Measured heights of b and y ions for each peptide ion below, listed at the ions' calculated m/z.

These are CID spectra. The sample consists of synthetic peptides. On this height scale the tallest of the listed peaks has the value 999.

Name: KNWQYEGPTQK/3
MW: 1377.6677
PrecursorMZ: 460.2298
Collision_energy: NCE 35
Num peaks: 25
147.113 10 y1
237.140 100 y4++
243.145 20 b2
265.650 220 y5++
275.171 20 y2
279.145 140 b4++
330.172 70 y6++
360.677 250 b5++
376.219 30 y3
411.703 450 y7++
425.198 799 b6++
429.224 50 b3
453.709 190 b7++
473.272 290 y4
530.293 999 y5
552.759 20 b9++
557.283 420 b4
568.772 20 y9++
616.788 80 b10++
625.794 30 y10++
659.336 300 y6
720.346 140 b5
822.399 90 y7
849.389 80 b6
906.410 20 b7

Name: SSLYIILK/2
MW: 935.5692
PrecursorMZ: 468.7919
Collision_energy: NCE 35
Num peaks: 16
147.113 120 y1
175.071 280 b2
243.686 20 y4++
260.197 100 y2
288.155 70 b3
373.281 130 y3
381.760 340 y6++
425.276 60 y7++
451.219 170 b4
486.365 200 y4
564.303 70 b5
649.428 869 y5
677.387 80 b6
762.512 999 y6
790.471 80 b7
849.544 40 y7